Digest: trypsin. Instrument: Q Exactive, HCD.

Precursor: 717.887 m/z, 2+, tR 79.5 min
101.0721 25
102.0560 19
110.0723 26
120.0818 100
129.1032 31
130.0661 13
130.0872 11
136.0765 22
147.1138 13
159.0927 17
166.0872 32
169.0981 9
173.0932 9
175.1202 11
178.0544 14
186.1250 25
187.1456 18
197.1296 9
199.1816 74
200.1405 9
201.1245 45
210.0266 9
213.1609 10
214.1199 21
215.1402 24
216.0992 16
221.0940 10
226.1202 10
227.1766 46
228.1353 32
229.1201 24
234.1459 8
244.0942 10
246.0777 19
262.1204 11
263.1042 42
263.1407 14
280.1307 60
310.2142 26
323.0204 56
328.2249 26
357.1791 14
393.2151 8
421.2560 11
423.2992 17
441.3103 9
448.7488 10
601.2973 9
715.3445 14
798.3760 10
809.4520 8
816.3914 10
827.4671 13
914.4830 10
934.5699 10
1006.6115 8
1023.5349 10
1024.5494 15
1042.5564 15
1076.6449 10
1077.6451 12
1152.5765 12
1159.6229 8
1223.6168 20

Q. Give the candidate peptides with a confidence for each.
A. IITISGNQSQINF
Probability correct: 0.99

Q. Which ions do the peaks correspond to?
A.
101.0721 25 immonium Q
102.0560 19 n/a
110.0723 26 n/a
120.0818 100 immonium F
129.1032 31 n/a
130.0661 13 n/a
130.0872 11 n/a
136.0765 22 n/a
147.1138 13 n/a
159.0927 17 n/a
166.0872 32 y1+
169.0981 9 n/a
173.0932 9 n/a
175.1202 11 n/a
178.0544 14 n/a
186.1250 25 n/a
187.1456 18 n/a
197.1296 9 n/a
199.1816 74 a2+
200.1405 9 n/a
201.1245 45 n/a
210.0266 9 n/a
213.1609 10 n/a
214.1199 21 n/a
215.1402 24 n/a
216.0992 16 n/a
221.0940 10 n/a
226.1202 10 n/a
227.1766 46 b2+
228.1353 32 n/a
229.1201 24 n/a
234.1459 8 n/a
244.0942 10 n/a
246.0777 19 n/a
262.1204 11 y2-H2O+
263.1042 42 y2-NH3+
263.1407 14 n/a
280.1307 60 y2+
310.2142 26 b3-H2O+
323.0204 56 n/a
328.2249 26 b3+
357.1791 14 n/a
393.2151 8 y3+
421.2560 11 n/a
423.2992 17 b4-H2O+
441.3103 9 b4+
448.7488 10 n/a
601.2973 9 n/a
715.3445 14 n/a
798.3760 10 n/a
809.4520 8 b8-H2O+
816.3914 10 n/a
827.4671 13 b8+
914.4830 10 n/a
934.5699 10 n/a
1006.6115 8 n/a
1023.5349 10 n/a
1024.5494 15 b10-H2O+
1042.5564 15 b10+
1076.6449 10 n/a
1077.6451 12 n/a
1152.5765 12 n/a
1159.6229 8 n/a
1223.6168 20 n/a

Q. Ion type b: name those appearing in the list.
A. b2, b3, b4, b8 and b10.

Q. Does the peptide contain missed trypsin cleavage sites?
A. No missed cleavages.

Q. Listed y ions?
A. y1, y2 and y3.